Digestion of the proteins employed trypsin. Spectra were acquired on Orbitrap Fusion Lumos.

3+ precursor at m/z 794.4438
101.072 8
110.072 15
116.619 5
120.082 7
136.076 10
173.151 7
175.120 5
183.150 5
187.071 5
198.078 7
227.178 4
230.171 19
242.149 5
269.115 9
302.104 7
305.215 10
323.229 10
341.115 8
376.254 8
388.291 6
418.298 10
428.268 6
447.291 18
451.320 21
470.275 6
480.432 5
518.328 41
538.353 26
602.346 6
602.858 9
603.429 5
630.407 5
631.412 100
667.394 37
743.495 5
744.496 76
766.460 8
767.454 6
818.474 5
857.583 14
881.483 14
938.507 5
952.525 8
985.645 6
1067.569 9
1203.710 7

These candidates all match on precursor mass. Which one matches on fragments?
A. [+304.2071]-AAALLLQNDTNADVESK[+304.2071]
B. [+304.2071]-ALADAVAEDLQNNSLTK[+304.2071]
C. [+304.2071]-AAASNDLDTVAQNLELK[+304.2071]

A. The counts of b and y ions that match are 13 for A, 2 for B and 4 for C.

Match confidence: 0.99
Ions assigned: 451.320 [y1]; 538.353 [y2]; 667.394 [y3]; 766.460 [y4]; 881.483 [y5]; 952.525 [y6]; 376.254 [b1]; 447.291 [b2]; 518.328 [b3]; 631.412 [b4]; 744.496 [b5]; 857.583 [b6]; 985.645 [b7]; 187.071 [internal AD]; 227.178 [internal LL]; 242.149 [internal LQ]; 101.072 [Imm-Q]; 305.215 [intact tag]